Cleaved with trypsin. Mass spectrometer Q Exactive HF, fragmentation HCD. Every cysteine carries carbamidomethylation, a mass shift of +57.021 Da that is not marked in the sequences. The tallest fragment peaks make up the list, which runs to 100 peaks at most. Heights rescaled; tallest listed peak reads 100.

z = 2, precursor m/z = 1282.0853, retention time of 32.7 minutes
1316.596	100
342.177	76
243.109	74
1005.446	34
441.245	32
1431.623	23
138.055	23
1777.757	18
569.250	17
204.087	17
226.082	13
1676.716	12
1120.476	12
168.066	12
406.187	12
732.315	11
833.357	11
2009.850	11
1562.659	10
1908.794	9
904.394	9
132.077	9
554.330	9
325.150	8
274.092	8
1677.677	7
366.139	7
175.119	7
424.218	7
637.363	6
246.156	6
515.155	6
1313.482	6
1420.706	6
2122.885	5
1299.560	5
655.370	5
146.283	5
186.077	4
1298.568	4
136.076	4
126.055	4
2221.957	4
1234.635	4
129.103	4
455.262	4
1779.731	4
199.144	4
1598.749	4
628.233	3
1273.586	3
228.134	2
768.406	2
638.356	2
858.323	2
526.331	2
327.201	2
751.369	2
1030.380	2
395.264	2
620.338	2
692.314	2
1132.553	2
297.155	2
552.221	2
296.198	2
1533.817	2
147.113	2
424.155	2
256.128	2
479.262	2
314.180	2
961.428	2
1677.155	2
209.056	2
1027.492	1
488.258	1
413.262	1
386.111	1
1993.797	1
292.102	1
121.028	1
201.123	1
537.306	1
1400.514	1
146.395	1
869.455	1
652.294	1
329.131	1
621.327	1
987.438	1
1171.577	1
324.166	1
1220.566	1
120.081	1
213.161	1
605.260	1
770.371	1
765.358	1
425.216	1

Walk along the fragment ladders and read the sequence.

For precursor m/z 1282.0853 and charge 2+: neutral mass 2562.156 Da.

From the C-terminus, the y series, with water plus one proton (19.018) as its origin:
y1 175.119: +156.101 = R
y2 246.156: +71.037 = A
y3 406.187: +160.031 = C(+57.02)
y4 569.250: +163.063 = Y
y5 732.315: +163.065 = Y
y6 833.357: +101.042 = T
y7 904.394: +71.037 = A
y8 1005.446: +101.052 = T
y9 1120.476: +115.030 = D
y11 1316.596: +196.120 = a gap that could be P + V
y12 1431.623: +115.027 = D
y13 1562.659: +131.036 = M
y14 1676.716: +114.057 = N
y15 1777.757: +101.041 = T
y16 1908.794: +131.037 = M
y17 2009.850: +101.056 = T
Interval from the last y ion to the full peptide (MH+): 553.31 = a gap, not read here

We read the b series from the N-terminus, starting from a proton (1.007):
b2 243.109: +242.102 = a gap that could be N + Q
b3 342.177: +99.068 = V
b4 441.245: +99.068 = V
b5 554.330: +113.085 = L/I
b6 655.370: +101.040 = T
b(n) 1132.553: +477.183 = a gap, not read here

That gives <gap 242.102>VVLTMTNMD<gap 196.120>DTATYYCAR; these steps do not settle the rest. L stands for leucine or isoleucine, which have the same mass.

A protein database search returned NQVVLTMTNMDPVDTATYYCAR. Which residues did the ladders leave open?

The gap of 242.102 is NQ, calculated 242.102.
The gap of 196.120 is PV, calculated 196.121.
The peptide's calculated mass is 2562.155 Da.

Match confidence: secure
Fragment annotation:
1316.596 → y11
342.177 → b3
243.109 → b2
1005.446 → y8
441.245 → b4
1431.623 → y12
1777.757 → y15
569.250 → y4
226.082 → b2-NH3
1676.716 → y14
1120.476 → y9
406.187 → y3
732.315 → y5
833.357 → y6
2009.850 → y17
1562.659 → y13
1908.794 → y16
904.394 → y7
554.330 → b5
325.150 → b3-NH3
175.119 → y1
424.218 → b4-NH3
637.363 → b6-H2O
246.156 → y2
1299.560 → y11-NH3
655.370 → b6
1298.568 → y11-H2O
136.076 → imm(Y)
199.144 → VV internal
1273.586 → precursor-NH3 2+
228.134 → QV internal
768.406 → b7-H2O
638.356 → b6-NH3
526.331 → a5
327.201 → QVV internal
1132.553 → b10
552.221 → y4-NH3
314.180 → a3
537.306 → b5-NH3
869.455 → b8-H2O
987.438 → y8-H2O
324.166 → b3-H2O
213.161 → VL internal